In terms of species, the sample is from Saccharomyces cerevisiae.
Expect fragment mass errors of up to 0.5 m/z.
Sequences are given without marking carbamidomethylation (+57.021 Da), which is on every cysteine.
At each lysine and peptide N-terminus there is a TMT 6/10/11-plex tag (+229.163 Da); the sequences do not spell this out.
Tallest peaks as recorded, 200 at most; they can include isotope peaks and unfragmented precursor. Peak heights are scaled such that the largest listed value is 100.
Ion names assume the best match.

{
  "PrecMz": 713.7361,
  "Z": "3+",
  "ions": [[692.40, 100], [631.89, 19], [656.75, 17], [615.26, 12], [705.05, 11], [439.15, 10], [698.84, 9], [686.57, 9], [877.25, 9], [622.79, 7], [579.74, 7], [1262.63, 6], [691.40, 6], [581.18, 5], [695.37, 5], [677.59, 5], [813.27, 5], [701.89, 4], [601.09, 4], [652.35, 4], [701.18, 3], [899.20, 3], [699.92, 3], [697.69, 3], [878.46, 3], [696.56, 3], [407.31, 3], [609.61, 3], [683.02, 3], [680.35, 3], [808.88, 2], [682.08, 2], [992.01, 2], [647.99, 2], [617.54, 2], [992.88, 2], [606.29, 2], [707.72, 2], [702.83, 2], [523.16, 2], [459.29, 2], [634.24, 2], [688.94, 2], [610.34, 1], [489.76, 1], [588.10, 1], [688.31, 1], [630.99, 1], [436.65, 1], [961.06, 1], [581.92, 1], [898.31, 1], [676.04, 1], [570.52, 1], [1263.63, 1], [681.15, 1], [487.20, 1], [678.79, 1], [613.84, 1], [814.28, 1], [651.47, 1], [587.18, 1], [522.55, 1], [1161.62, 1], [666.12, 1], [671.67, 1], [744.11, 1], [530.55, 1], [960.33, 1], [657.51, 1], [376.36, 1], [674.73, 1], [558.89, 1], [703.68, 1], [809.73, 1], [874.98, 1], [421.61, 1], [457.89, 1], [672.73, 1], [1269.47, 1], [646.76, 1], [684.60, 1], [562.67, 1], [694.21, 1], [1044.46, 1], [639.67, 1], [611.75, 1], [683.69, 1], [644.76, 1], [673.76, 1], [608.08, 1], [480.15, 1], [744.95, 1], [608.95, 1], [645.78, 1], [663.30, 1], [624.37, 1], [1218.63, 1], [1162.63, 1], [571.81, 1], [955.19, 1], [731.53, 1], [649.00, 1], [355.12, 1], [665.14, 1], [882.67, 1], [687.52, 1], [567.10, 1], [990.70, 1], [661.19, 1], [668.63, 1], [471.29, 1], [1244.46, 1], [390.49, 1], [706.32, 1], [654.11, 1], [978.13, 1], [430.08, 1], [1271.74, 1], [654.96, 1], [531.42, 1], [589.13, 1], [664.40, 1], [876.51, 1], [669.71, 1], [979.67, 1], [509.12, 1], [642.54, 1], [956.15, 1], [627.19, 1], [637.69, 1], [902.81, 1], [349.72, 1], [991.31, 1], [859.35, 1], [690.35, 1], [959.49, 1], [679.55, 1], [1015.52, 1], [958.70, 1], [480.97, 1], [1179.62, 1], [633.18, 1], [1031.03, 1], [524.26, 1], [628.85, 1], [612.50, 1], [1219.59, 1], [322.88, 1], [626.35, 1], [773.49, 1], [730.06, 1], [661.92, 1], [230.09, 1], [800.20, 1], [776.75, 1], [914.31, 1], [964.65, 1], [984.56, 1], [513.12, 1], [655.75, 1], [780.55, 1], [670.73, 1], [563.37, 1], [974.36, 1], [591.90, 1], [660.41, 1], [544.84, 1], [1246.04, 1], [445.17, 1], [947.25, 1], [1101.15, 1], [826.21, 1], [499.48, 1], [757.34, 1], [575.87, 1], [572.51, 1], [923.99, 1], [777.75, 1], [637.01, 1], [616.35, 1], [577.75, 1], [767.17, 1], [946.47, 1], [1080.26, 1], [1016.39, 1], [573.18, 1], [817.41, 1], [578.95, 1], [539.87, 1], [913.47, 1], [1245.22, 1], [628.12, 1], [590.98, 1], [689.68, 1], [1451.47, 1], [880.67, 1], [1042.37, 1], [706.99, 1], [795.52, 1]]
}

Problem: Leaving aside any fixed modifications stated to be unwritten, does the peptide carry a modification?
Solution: Affirmative: oxidation on M12.

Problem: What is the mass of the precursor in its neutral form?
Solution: Multiplying (m/z − 1.00728) by 3 gives a neutral mass of 2138.186 Da.

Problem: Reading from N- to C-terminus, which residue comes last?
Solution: Lysine [K].

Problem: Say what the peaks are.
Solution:
m/z 652.35: y3 +EM(+15.99)K
m/z 877.25: y5 +PQ
m/z 439.15: y5²⁺
m/z 581.18: b7²⁺
m/z 1262.63: b8 +T
m/z 631.89: b8²⁺
m/z 680.35: b9²⁺ +P
m/z 808.88: b11²⁺ +QE
m/z 622.79: b8-H2O²⁺
m/z 1263.63: b8 13C

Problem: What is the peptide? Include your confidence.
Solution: {"KTPSSTTTPQEM(+15.99)K": "99%"}

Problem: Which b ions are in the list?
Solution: b7, b8, b9 and b11.